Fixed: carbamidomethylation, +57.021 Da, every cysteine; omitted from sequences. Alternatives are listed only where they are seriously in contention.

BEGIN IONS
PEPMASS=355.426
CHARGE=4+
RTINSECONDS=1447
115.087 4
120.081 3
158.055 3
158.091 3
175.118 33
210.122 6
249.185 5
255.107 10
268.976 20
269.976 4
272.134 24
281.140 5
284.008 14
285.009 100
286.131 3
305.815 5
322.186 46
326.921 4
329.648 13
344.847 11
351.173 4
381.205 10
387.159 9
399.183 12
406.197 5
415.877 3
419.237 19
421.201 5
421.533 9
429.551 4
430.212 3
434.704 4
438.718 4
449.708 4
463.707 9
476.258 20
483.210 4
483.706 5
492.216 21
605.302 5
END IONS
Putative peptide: DRDRDREGPFR (99%)
Explained intensity: 55%
Protein match: Negative elongation factor E (NELFE, P18615)
Protein positions: 237-247
Protein's organism: Homo sapiens
Observed mass: 1417.675 Da
Peak identities: 120.081 imm. F; 158.091 y1-NH3+; 175.118 y1+; 210.122 y3++; 255.107 b2-NH3+; 272.134 b2+; 322.186 y2+; 329.648 b5++; 344.847 y8+++; 351.173 parent-NH3++++; 381.205 y6++; 387.159 b3+; 399.183 b6-NH3++; 419.237 y3+; 438.718 y7++; 463.707 b7-NH3++; 476.258 y4+; 492.216 b8-NH3++; 605.302 y5+

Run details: The sample is from Homo sapiens. The digestion used trypsin. Frag. method: HCD.